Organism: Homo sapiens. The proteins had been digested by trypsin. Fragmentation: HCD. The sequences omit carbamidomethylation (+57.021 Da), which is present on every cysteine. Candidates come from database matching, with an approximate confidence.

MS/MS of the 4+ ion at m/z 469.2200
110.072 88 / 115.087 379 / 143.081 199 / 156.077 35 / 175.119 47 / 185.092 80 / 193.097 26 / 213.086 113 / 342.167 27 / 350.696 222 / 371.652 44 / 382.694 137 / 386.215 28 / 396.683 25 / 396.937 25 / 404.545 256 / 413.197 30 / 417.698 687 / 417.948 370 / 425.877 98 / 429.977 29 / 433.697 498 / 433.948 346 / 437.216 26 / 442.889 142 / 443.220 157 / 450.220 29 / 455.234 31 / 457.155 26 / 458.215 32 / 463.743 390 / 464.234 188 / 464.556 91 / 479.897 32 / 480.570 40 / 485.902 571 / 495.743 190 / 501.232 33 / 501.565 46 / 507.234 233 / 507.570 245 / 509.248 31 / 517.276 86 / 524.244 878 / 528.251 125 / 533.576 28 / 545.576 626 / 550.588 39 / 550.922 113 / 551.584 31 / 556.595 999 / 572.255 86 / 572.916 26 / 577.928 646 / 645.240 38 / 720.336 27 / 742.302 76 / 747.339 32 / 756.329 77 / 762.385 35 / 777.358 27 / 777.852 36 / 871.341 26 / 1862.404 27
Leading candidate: AAPDEDREPESARM(ox)QR
Confidence in the match: 90%
PTMs: oxidation on M14
Chemical formula: C73H120N26O30S
Theoretical neutral mass: 1872.8384 Da
Error: +6.6 ppm
Explained intensity: 42%
Source protein: AT-rich interactive domain-containing protein 3A (ARID3A, Q99856)
Neutral mass: 1872.851 Da
Stretches of unproven order: E5-D6, R7-E8, P9-E10, S11-Q15
Peak labels: {"115.087": "a2", "143.081": "b2", "175.119": "y1", "350.696": "y6-CH4SO²⁺", "382.694": "y6²⁺", "386.215": "y3-CH4SO", "425.877": "y10³⁺", "433.697": "y14⁴⁺", "433.948": "y14⁴⁺ isotope", "457.155": "int. PDED", "463.743": "y8-CH4SO²⁺", "495.743": "y8²⁺", "507.234": "y12³⁺", "507.570": "y12³⁺ isotope", "545.576": "y13³⁺", "577.928": "y14³⁺", "742.302": "int. PDEDRE"}